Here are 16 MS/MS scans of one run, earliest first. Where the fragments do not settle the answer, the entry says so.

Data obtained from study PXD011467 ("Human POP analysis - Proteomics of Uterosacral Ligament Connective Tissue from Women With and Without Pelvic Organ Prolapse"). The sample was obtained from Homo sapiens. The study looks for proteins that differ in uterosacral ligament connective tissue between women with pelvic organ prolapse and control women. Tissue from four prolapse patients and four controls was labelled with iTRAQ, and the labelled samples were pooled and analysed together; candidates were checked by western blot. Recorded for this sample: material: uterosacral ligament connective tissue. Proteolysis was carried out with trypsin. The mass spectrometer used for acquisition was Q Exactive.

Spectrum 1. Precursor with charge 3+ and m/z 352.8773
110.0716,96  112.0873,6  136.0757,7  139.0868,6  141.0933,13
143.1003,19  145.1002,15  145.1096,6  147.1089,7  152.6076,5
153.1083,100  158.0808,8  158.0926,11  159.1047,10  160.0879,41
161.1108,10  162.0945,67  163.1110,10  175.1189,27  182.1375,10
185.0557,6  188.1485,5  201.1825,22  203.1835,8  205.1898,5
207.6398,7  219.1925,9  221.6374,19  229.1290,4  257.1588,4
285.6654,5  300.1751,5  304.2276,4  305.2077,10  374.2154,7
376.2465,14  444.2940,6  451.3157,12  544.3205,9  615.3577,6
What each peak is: 175.1189 is y(1), 374.2154 is y(4), 544.3205 is y(6), 615.3577 is y(7), 221.6374 is b(1)²⁺, 257.1588 is b(2)²⁺, 285.6654 is b(3)²⁺, 158.0926 is y(1)-NH3, 229.1290 is y(2)-NH3, 110.0716 is imm H, 112.0873 is imm R-NH3
Possible sequences:
#1 (+304.21)-HAGLAGAR | 98%
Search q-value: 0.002; Source protein: Collagen alpha-2(I) chain (COL1A2, P08123); Species: Homo sapiens; Measured neutral mass: 1055.610 Da; Termini: one end was not made by the enzyme; Stretches of unproven order: A5-A7

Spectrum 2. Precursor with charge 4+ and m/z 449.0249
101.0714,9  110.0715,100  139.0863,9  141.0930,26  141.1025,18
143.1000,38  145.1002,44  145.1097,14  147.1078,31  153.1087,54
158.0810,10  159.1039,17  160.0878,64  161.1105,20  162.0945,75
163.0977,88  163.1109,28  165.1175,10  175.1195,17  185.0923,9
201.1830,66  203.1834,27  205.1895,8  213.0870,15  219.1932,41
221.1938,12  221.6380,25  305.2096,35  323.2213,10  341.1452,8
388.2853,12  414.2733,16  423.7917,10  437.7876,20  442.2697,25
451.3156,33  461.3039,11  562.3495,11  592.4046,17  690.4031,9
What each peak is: 451.3156 is y(1), 442.2697 is b(1), 221.6380 is b(1)²⁺, 437.7876 is b(2)²⁺, 562.3495 is y(2)-NH3, 690.4031 is y(3)-NH3, 414.2733 is a(1), 341.1452 is internal PDQ, 101.0714 is imm Q, 110.0715 is imm H
Possible sequences:
#1 (+304.21)-HK(+304.21)PDQQK(+304.21) | 35%
Measured neutral mass: 1792.070 Da

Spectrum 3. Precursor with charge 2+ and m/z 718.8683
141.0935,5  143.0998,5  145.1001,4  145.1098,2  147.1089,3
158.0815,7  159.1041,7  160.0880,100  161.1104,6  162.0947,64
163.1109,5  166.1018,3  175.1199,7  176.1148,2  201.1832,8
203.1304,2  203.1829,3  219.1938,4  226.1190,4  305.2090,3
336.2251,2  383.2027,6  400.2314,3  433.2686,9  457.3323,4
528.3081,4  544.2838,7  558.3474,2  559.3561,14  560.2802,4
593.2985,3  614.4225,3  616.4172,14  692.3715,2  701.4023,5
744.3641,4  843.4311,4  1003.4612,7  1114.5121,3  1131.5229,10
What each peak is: 175.1199 is y(1), 400.2314 is y(3), 544.2838 is y(5), 744.3641 is y(7), 843.4311 is y(8), 1003.4612 is y(9), 433.2686 is b(1), 593.2985 is b(2), 692.3715 is b(3), 383.2027 is y(3)-NH3
Possible sequences:
#1 (+304.21)-QC(+57.02)VAEGSPQR isolated at M+1 | 90%
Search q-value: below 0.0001; Source protein: Nidogen-1 (NID1, P14543); Species: Homo sapiens; Measured neutral mass: 1435.722 Da (M+1 peak); Stretches of unproven order: A4-E5, G6-S7, P8-Q9

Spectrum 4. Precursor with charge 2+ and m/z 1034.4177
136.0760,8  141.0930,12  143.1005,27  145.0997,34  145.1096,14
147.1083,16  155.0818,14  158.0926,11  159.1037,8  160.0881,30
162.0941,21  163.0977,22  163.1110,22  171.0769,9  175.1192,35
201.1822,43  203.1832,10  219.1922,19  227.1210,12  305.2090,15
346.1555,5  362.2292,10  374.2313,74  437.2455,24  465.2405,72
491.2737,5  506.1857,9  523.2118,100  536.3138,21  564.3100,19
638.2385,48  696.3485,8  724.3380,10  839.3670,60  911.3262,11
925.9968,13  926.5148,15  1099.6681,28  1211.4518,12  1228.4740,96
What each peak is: 175.1192 is y(1), 523.2118 is y(4), 638.2385 is y(5), 911.3262 is y(8), 1228.4740 is y(11), 465.2405 is b(1), 564.3100 is b(2), 724.3380 is b(3), 839.3670 is b(4), 158.0926 is y(1)-NH3, 346.1555 is y(3)-NH3, 506.1857 is y(4)-NH3, 1211.4518 is y(11)-NH3, 437.2455 is a(1), 536.3138 is a(2), 696.3485 is a(3), 155.0818 is internal PG, 136.0760 is imm Y, 305.2090 is intact tag
Possible sequences:
#1 (+304.21)-C(+57.02)VC(+57.02)DPGYTGDDC(+57.02)GMR isolated at M+1 | 99%
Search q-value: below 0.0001; Source protein: Tenascin-X (TNXB, P22105); Species: Homo sapiens; Measured neutral mass: 2066.821 Da (M+1 peak); Stretches of unproven order: P5-Y7, T8-D10, C12-M14

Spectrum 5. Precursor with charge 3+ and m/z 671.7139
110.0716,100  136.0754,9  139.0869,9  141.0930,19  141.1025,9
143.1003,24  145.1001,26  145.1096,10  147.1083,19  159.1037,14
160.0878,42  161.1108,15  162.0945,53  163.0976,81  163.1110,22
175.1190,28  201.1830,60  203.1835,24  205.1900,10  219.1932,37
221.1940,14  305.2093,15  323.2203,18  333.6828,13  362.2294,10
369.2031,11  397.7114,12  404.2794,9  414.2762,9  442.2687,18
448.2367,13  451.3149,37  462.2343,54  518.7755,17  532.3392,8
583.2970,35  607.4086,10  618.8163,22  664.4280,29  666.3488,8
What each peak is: 451.3149 is y(1), 607.4086 is y(3), 664.4280 is y(4), 442.2687 is b(1), 333.6828 is b(3)²⁺, 369.2031 is b(4)²⁺, 397.7114 is b(5)²⁺, 462.2343 is b(6)²⁺, 518.7755 is b(7)²⁺, 583.2970 is b(8)²⁺, 618.8163 is b(9)²⁺, 666.3488 is b(10)-H2O²⁺, 414.2762 is a(1), 110.0716 is imm H, 305.2093 is intact tag
Possible sequences:
#1 (+304.21)-HSHAGELEALGGVK(+304.21) | 99%
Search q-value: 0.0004; Source protein: Band 3 anion transport protein (SLC4A1, P02730); Species: Homo sapiens; Measured neutral mass: 2012.120 Da; Stretches of unproven order: S2-H3, G12-V13

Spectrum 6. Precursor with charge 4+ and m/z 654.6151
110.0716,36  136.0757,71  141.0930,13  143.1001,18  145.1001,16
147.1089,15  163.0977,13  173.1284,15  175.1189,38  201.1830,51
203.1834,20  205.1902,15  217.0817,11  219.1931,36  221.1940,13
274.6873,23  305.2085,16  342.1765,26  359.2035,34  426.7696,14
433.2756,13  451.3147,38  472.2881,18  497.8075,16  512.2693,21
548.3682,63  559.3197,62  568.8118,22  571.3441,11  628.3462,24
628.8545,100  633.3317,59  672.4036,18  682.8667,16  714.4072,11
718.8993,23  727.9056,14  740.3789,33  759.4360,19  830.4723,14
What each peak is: 175.1189 is y(1), 359.2035 is y(3), 472.2881 is y(4), 559.3197 is y(5), 672.4036 is y(6), 759.4360 is y(7), 830.4723 is y(8), 433.2756 is b(1), 497.8075 is b(3)²⁺, 571.3441 is b(4)²⁺, 628.8545 is b(5)²⁺, 727.9056 is b(7)²⁺, 342.1765 is y(3)-NH3, 718.8993 is b(7)-H2O²⁺
Possible sequences:
#1 (+304.21)-QK(+304.21)EFDPTITDASLSLPSR isolated at M+2 | 99%
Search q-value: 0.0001; Source protein: Caldesmon (CALD1, Q05682); Species: Homo sapiens; Measured neutral mass: 2614.431 Da (M+2 peak); Stretches of unproven order: K2-E3, P6-T7, I8-D10, P16-S17

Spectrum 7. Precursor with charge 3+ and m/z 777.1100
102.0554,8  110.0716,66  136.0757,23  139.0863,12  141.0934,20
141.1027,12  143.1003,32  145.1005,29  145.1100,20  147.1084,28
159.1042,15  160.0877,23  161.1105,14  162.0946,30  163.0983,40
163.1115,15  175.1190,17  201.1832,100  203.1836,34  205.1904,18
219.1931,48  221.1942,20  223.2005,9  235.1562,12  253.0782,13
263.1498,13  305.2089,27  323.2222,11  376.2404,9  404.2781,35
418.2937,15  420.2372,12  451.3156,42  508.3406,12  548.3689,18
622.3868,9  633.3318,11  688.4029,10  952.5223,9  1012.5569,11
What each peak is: 451.3156 is y(1), 508.3406 is y(2), 952.5223 is y(6), 404.2781 is b(1), 622.3868 is b(3), 688.4029 is b(10)²⁺, 102.0554 is imm E
Possible sequences:
#1 (+304.21)-VFAVGVRNIDSEEVGK(+304.21) isolated at M+2 | 75%
Measured neutral mass: 2328.308 Da (M+2 peak)

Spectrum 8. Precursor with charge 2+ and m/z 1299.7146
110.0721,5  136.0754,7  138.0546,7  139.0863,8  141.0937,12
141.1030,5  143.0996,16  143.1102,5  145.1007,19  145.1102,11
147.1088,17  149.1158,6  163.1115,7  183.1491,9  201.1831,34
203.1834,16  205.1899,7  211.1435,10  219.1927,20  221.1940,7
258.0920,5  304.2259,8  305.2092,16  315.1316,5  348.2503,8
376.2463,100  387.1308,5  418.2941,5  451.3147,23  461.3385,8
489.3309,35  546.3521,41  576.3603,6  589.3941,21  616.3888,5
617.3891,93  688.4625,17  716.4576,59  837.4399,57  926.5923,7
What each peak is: 451.3147 is y(1), 837.4399 is y(4), 376.2463 is b(1), 489.3309 is b(2), 546.3521 is b(3), 617.3891 is b(4), 716.4576 is b(5), 926.5923 is b(7), 348.2503 is a(1), 461.3385 is a(2), 589.3941 is a(4), 688.4625 is a(5), 183.1491 is internal PL-CO, 211.1435 is internal PL, 387.1308 is internal PC(+57.02)E, 136.0754 is imm Y, 305.2092 is intact tag
Possible sequences:
#1 (+304.21)-AIGAVPLIQGEYMIPC(+57.02)EK(+304.21) isolated at M+1 | 90%
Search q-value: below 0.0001; Source protein: Cathepsin D (CTSD, P07339); Species: Homo sapiens; Measured neutral mass: 2597.415 Da (M+1 peak); Stretches of unproven order: P6-L7, I8-I14, P15-E17

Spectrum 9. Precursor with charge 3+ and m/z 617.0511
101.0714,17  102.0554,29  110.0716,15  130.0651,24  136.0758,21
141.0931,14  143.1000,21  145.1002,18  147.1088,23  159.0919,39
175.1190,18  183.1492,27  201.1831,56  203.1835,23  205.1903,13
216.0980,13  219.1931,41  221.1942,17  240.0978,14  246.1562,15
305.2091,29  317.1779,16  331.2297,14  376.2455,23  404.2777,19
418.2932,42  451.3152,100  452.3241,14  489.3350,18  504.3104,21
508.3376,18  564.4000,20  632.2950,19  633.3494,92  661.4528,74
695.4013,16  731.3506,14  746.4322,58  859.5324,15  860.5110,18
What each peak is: 451.3152 is y(1), 564.4000 is y(2), 661.4528 is y(3), 331.2297 is y(3)²⁺, 376.2455 is b(1), 504.3104 is b(2), 633.3494 is b(3), 746.4322 is b(4), 101.0714 is imm Q, 102.0554 is imm E, 305.2091 is intact tag
Possible sequences:
#1 (+304.21)-AQEILSQLPIK(+304.21) isolated at M+1 | 99%
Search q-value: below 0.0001; Source protein: Glutaredoxin-1 (GLRX, P35754); Species: Homo sapiens; Measured neutral mass: 1848.131 Da (M+1 peak); Stretches of unproven order: L5-L8

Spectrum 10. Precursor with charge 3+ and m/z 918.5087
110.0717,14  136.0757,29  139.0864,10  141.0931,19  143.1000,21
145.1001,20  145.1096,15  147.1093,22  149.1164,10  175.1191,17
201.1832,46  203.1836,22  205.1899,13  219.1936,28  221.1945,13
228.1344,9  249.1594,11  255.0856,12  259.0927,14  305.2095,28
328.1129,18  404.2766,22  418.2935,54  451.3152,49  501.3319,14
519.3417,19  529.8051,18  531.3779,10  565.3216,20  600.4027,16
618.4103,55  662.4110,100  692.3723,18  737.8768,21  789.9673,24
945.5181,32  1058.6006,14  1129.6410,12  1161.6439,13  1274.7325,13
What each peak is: 451.3152 is y(1), 662.4110 is y(3), 418.2935 is b(1), 519.3417 is b(2), 618.4103 is b(3), 945.5181 is b(6), 1058.6006 is b(7), 1129.6410 is b(8), 501.3319 is b(2)-H2O, 600.4027 is b(3)-H2O, 228.1344 is internal LN, 328.1129 is internal PDD, 136.0757 is imm Y, 305.2095 is intact tag
Possible sequences:
#1 (+304.21)-LTVPDDIAANC(+57.02)IYLNIPNK(+304.21) isolated at M+1 | 85%
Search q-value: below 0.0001; Source protein: N(G),N(G)-dimethylarginine dimethylaminohydrolase 1 (DDAH1, O94760); Species: Homo sapiens; Measured neutral mass: 2752.504 Da (M+1 peak); Stretches of unproven order: P4-D6, A9-I16, P17-N18

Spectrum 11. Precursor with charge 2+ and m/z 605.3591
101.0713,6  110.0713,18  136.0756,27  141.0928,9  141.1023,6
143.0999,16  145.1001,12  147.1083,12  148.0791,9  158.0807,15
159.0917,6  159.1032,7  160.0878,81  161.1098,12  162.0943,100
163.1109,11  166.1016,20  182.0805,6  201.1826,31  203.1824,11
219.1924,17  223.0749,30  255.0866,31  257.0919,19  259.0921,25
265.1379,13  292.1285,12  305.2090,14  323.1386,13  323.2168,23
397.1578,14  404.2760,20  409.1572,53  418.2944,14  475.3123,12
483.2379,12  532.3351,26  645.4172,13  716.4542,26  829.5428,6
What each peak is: 182.0805 is y(1), 404.2760 is b(1), 532.3351 is b(2), 645.4172 is b(3), 716.4542 is b(4), 829.5428 is b(5), 292.1285 is y(2)-H2O, 101.0713 is imm Q, 136.0756 is imm Y, 305.2090 is intact tag
Possible sequences:
#1 (+304.21)-VQIALAQY | 75%
Measured neutral mass: 1208.704 Da

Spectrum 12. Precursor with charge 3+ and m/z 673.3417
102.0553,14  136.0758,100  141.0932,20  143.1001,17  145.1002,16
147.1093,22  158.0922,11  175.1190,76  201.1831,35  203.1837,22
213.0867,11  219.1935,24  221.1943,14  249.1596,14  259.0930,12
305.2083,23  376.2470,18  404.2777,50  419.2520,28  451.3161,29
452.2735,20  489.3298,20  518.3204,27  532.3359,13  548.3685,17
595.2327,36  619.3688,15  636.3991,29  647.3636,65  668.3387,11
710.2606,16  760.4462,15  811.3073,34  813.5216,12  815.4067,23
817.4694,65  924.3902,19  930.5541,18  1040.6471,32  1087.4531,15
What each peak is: 175.1190 is y(1), 595.2327 is y(4), 710.2606 is y(5), 811.3073 is y(6), 924.3902 is y(7), 1087.4531 is y(8), 404.2777 is b(1), 518.3204 is b(2), 647.3636 is b(3), 760.4462 is b(4), 817.4694 is b(5), 930.5541 is b(6), 158.0922 is y(1)-NH3, 619.3688 is a(3), 102.0553 is imm E, 136.0758 is imm Y
Possible sequences:
#1 (+304.21)-VNEIGIYLTDC(+57.02)MER isolated at M+1 | 99%
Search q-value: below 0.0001; Source protein: Ectonucleoside triphosphate diphosphohydrolase 1 (ENTPD1, P49961); Species: Homo sapiens; Measured neutral mass: 2017.003 Da (M+1 peak); Stretches of unproven order: C11-E13

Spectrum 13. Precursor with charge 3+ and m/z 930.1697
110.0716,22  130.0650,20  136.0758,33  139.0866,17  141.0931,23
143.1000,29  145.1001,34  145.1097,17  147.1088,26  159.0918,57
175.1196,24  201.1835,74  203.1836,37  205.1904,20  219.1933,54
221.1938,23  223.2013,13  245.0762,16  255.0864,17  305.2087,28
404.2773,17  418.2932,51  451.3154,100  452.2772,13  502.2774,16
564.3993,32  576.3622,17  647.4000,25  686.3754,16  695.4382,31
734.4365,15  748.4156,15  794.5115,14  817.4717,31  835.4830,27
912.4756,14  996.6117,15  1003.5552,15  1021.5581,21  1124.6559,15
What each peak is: 451.3154 is y(1), 564.3993 is y(2), 695.4382 is y(3), 794.5115 is y(4), 996.6117 is y(6), 1124.6559 is y(8), 418.2932 is b(1), 576.3622 is b(3), 647.4000 is b(4), 734.4365 is b(5), 835.4830 is b(6), 1021.5581 is b(7), 817.4717 is b(6)-H2O, 1003.5552 is b(7)-H2O, 245.0762 is internal ED, 159.0918 is imm W, 305.2087 is intact tag
Possible sequences:
#1 (+304.21)-LSAASTWLEDEGVGATTVMLK(+304.21) isolated at M+1 | 99%
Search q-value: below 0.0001; Source protein: Hypoxia up-regulated protein 1 (HYOU1, Q9Y4L1); Species: Homo sapiens; Measured neutral mass: 2787.487 Da (M+1 peak); Stretches of unproven order: S2-A3, L8-V13, G14-A15

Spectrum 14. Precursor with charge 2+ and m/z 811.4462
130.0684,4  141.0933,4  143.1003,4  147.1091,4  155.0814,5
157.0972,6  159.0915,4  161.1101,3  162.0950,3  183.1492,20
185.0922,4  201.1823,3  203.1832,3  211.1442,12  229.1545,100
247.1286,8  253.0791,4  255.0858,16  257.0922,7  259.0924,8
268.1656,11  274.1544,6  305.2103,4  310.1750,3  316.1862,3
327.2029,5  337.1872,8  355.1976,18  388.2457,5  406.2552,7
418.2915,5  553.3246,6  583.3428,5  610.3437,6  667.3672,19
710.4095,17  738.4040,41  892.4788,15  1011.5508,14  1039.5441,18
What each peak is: 229.1545 is y(2), 316.1862 is y(3), 583.3428 is y(6), 406.2552 is b(1), 553.3246 is b(2), 610.3437 is b(3), 667.3672 is b(4), 738.4040 is b(5), 892.4788 is b(7), 1039.5441 is b(8), 211.1442 is y(2)-H2O, 355.1976 is y(4)-H2O, 710.4095 is a(5), 1011.5508 is a(8), 155.0814 is internal PG, 157.0972 is internal SP-CO, 185.0922 is internal SP, 268.1656 is internal PLG, 305.2103 is intact tag
Possible sequences:
#1 (+304.21)-TFGGAPGFPLGSPL | 99%
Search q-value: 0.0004; Source protein: Desmin (DES, P17661); Species: Homo sapiens; Measured neutral mass: 1620.878 Da; Termini: one end was not made by the enzyme; Stretches of unproven order: P6-G7, P9-G11, P13-L14

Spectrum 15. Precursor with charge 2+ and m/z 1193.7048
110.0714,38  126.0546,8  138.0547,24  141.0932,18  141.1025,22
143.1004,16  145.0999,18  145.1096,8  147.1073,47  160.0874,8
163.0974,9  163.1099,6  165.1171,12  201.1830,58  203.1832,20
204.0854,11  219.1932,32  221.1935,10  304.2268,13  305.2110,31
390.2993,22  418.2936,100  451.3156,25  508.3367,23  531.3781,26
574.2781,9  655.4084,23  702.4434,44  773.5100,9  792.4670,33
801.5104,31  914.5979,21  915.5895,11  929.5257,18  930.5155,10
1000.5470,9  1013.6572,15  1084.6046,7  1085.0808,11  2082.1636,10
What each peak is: 451.3156 is y(1), 508.3367 is y(2), 655.4084 is y(3), 792.4670 is y(4), 929.5257 is y(5), 1000.5470 is y(6), 418.2936 is b(1), 531.3781 is b(2), 702.4434 is b(4), 801.5104 is b(5), 914.5979 is b(6), 1013.6572 is b(7), 390.2993 is a(1), 773.5100 is a(5), 110.0714 is imm H, 305.2110 is intact tag
Possible sequences:
#1 (+304.21)-LLGNVLVC(+57.02)VLAHHFGK(+304.21) isolated at M+1 | 99%
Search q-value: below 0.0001; Source protein: Hemoglobin subunit beta (HBB, P68871); Species: Homo sapiens; Measured neutral mass: 2385.395 Da (M+1 peak); Stretches of unproven order: G3-N4, C8-L10

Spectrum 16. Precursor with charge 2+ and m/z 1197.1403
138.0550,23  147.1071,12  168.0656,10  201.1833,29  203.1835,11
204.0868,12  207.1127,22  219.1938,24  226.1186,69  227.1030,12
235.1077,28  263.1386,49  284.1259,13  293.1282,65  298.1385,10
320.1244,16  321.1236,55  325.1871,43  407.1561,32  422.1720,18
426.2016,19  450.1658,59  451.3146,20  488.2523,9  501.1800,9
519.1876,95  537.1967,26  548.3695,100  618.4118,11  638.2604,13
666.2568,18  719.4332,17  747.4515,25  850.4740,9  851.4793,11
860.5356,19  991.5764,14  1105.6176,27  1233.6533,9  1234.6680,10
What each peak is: 263.1386 is y(2), 426.2016 is y(3), 618.4118 is b(3), 747.4515 is b(4), 860.5356 is b(5), 991.5764 is b(6), 1105.6176 is b(7)
Possible sequences:
#1 (+304.21)-TVLELMNPEAQLPQVYPF | 85%
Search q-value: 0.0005; Source protein: Ras GTPase-activating-like protein IQGAP1 (IQGAP1, P46940); Species: Homo sapiens; Measured neutral mass: 2392.266 Da; Termini: one end was not made by the enzyme; Stretches of unproven order: T1-L3, P8-V15, P17-F18